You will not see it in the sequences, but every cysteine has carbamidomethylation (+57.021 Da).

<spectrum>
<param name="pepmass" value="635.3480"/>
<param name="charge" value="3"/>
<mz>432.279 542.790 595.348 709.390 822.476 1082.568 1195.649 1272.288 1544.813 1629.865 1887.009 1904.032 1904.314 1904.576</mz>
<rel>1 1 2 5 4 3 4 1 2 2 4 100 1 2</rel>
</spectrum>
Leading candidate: FKAEHDQLLLNYAK[+86.0368]K (35%)
Measured neutral mass: 1903.022 Da
Marked peaks: {"y3": 432.279, "y4": 595.348, "y5": 709.390, "y6": 822.476, "b9": 1082.568, "b10": 1195.649, "prec": 1904.032}

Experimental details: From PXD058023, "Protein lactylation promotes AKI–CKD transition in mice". Species of origin: Mus musculus. Sample conditions: material: kidney. The proteins had been digested by trypsin. Recorded on timsTOF Pro. Fragment m/z values are singly charged equivalents where a charge could be assigned, and as recorded otherwise.